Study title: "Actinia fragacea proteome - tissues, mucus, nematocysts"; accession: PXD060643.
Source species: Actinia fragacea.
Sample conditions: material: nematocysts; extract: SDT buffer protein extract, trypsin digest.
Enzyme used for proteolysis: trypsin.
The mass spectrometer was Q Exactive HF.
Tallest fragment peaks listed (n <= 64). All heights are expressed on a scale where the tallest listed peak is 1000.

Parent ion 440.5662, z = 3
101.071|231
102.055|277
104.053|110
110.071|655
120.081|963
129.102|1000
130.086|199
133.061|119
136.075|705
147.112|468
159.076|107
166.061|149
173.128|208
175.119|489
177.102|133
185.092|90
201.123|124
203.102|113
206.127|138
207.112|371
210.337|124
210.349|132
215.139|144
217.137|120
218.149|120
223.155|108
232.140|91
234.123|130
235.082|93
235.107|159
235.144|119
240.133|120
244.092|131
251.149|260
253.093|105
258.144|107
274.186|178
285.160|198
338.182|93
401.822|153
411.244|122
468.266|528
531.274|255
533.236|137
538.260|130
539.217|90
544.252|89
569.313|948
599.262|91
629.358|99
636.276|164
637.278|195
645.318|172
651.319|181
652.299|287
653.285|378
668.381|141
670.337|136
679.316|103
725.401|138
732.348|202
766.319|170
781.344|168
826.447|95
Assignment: LHDQTGVTGHVR (prob. 99%)
PTMs: none
Calculated monoisotopic mass: 1318.6742 Da
Precursor error: +1.9 ppm
Intensity explained: 34%
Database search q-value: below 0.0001
Annotated peaks:
- 175.119: y1
- 274.186: y2
- 411.244: y3
- 206.127: y3++
- 468.266: y4
- 569.313: y5
- 285.160: y5++
- 668.381: y6
- 725.401: y7
- 826.447: y8
- 251.149: b2
- 652.299: b6
- 223.155: a2
- 338.182: a3
- 240.133: internal TGV-H2O
- 258.144: internal TGV
- 101.071: imm. Q
- 110.071: imm. H